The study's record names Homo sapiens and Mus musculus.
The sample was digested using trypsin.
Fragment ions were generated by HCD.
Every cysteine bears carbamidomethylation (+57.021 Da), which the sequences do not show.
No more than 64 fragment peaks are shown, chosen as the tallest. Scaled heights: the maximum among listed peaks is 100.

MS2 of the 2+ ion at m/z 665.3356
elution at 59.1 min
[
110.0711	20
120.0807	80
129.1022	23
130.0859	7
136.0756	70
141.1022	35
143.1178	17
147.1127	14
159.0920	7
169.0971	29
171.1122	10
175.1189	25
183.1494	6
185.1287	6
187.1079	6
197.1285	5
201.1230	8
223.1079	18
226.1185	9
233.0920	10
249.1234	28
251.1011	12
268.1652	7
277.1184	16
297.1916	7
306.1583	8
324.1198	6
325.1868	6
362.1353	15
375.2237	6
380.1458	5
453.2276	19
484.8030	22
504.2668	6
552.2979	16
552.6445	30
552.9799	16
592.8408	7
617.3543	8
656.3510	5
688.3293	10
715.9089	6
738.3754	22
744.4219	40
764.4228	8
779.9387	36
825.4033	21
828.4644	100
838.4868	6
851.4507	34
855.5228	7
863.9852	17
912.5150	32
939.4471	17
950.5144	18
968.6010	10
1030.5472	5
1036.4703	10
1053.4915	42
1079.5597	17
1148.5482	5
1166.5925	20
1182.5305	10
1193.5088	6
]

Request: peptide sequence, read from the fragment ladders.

Precursor: m/z 665.3356; charge: 2+; neutral mass: 1328.657 Da.

y ions read from the C-terminal end; the starting point is water plus a proton (19.018):
y1 147.1127: +128.0949 = K
y3 375.2237: +228.1110 = tentatively D + L/I, or E + V, or M + P, order unknown
y4 504.2668: +129.0431 = E
y5 617.3543: +113.0875 = L/I
y6 764.4228: +147.0685 = F
y7 851.4507: +87.0279 = S
y8 950.5144: +99.0637 = V
y9 1079.5597: +129.0453 = E
y10 1166.5925: +87.0328 = S
Intact peptide (MH+) less the final y ion: 163.07 = Y

b series, N-terminal end first, starting from the mass of a proton (1.007):
b2 251.1011: +250.0938 = tentatively S + Y, order unknown
b3 380.1458: +129.0447 = E

From these steps alone: YSEVSFLE(228.1110 Da)K. Mass does not tell L from I, so L stands for either.

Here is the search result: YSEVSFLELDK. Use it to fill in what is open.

LD accounts for the 228.1110 gap (calc. 228.111).
Calculated mass 1328.650 Da; observed 1328.657 Da.

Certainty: 0.90
Peaks accounted for:
- imm F, 120.0807
- imm Y, 136.0756
- y7, 851.4507
- y1-H2O, 129.1022
- y10, 1166.5925
- y8, 950.5144
- a2, 223.1079
- y9, 1079.5597
- b3-H2O, 362.1353
- y1, 147.1127
- b2, 251.1011
- b2-H2O, 233.0920
- y5, 617.3543
- y6, 764.4228
- y1-NH3, 130.0859
- y3, 375.2237
- y4, 504.2668
- b3, 380.1458